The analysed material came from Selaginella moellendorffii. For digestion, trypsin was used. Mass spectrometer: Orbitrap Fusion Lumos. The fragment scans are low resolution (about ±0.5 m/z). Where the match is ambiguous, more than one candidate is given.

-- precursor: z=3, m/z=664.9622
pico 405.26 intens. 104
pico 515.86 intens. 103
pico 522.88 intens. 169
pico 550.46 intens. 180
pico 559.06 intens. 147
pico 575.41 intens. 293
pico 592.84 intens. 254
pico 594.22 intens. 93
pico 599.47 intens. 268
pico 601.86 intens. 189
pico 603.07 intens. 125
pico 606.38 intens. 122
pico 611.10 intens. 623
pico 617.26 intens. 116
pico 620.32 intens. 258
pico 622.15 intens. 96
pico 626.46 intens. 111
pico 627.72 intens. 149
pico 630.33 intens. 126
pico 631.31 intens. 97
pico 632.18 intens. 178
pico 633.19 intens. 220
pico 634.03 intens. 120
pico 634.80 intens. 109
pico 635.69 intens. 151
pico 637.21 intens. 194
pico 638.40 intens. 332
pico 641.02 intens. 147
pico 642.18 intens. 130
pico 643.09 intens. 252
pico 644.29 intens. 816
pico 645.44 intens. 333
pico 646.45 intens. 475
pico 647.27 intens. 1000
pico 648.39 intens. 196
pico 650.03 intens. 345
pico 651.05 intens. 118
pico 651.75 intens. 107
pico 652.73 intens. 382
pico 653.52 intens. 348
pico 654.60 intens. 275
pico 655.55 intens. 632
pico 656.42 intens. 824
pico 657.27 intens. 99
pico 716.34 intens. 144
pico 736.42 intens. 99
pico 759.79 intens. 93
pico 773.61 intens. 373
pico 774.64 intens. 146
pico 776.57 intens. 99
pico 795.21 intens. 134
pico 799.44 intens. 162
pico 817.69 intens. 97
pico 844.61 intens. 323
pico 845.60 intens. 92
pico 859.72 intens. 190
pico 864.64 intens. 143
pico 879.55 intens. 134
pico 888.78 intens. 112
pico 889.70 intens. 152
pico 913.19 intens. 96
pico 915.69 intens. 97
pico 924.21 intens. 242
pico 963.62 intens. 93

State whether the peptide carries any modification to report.
Nope.

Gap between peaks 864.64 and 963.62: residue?
Observed 98.98, residue mass 99.07, matched to valine (V).

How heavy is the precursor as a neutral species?
Subtract 1.00728 from the m/z and multiply the result by 3: 1991.865 Da.

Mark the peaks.
644.29: y6
611.10: b12^2
773.61: y7
645.44: y6 M+1
844.61: y8
575.41: b11^2
924.21: b18^2 or y18-H2O^2
859.72: b17^2
889.70: y17^2
774.64: y7 M+1
864.64: b8
405.26: y3
515.86: y10^2
915.69: y9
963.62: b9
759.79: b15^2
845.60: y8 M+1

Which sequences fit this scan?
KSDGDTEMVDAAEPAAEEK, confident

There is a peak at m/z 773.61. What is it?
It is y7 at m/z 773.61: the last 7 residues (EPAAEEK), charge 1+.